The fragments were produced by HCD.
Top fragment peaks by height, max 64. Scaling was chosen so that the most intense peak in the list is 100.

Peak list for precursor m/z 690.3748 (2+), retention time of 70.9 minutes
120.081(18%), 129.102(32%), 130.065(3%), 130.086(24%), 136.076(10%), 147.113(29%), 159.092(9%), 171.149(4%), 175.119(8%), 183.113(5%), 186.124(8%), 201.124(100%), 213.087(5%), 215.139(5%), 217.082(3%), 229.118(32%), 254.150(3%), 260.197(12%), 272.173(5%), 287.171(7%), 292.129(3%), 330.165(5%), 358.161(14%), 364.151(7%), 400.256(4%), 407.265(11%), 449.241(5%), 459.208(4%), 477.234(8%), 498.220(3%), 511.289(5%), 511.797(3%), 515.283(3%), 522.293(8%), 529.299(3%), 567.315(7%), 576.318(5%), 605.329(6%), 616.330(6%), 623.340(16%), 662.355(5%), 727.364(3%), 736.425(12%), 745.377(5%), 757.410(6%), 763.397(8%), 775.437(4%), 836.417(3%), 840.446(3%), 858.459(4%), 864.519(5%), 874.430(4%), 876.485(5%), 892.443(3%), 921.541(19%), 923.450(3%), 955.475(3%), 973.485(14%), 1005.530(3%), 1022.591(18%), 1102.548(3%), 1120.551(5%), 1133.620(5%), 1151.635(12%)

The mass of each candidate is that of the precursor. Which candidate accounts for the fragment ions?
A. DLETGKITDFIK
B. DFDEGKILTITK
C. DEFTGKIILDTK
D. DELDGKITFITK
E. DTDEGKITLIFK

Answer: A
Count the b and y ions that match: 19 for A, 1 for B, 1 for C, 4 for D and 4 for E.

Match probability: 99%
Annotation: 120.081 (imm F), 129.102 (y1-H2O+), 130.086 (y1-NH3+), 147.113 (y1+), 186.124 (int(GK)), 201.124 (a2+), 215.139 (int(IT)), 217.082 (int(TD)), 229.118 (b2+), 260.197 (y2+), 287.171 (int(TGK)), 330.165 (a3+), 358.161 (b3+), 364.151 (int(TDF)), 400.256 (int(TGKI)), 407.265 (y3+), 459.208 (b4+), 477.234 (int(ITDF)), 498.220 (b5-H2O+), 511.797 (y9++), 522.293 (y4+), 567.315 (y10-H2O++), 576.318 (y10++), 605.329 (y5-H2O+), 623.340 (y5+), 736.425 (y6+), 757.410 (b7+), 840.446 (b8-H2O+), 858.459 (b8+), 864.519 (y7+), 921.541 (y8+), 955.475 (b9-H2O+), 973.485 (b9+), 1022.591 (y9+), 1102.548 (b10-H2O+), 1120.551 (b10+), 1133.620 (y10-H2O+), 1151.635 (y10+)